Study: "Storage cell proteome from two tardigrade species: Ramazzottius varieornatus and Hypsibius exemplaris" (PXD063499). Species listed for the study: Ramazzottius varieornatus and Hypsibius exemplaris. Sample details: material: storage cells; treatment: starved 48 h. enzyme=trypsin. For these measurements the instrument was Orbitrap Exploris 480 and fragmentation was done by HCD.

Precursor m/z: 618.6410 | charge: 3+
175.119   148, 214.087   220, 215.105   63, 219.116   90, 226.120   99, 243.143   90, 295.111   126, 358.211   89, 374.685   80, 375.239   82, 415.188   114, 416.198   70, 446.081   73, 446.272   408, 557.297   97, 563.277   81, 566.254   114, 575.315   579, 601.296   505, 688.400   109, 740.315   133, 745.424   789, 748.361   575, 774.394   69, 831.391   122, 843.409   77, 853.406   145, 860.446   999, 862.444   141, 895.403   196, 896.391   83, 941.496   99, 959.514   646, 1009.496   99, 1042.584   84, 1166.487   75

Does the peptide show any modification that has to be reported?
Yes, this peptide carries oxidation on M8.

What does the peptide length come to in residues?
A total of 17 residues.

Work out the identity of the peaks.
* 175.119 = y1 +R
* 375.239 = y3 +SL
* 446.272 = y4 +A
* 575.315 = y5 +E
* 688.400 = y6 +L
* 745.424 = y7 +G
* 860.446 = y8 +D
* 959.514 = y9 +V
* 243.143 = b2 +NK
* 415.188 = b4 +GD
* 601.296 = b6 +SV
* 748.361 = b7 +F
* 374.685 = b7(2+)
* 895.403 = b8 +M[+15.9949]
* 358.211 = y3-NH3
* 557.297 = y5-H2O
* 843.409 = y8-NH3
* 941.496 = y9-H2O
* 226.120 = b2-NH3
* 831.391 = b16-H2O(2+)
* 215.105 = int. VD
* 295.111 = int. FM[+15.9949]

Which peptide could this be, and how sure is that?
NKGDSVFM[+15.9949]VDGLEASLR
Estimated confidence: very high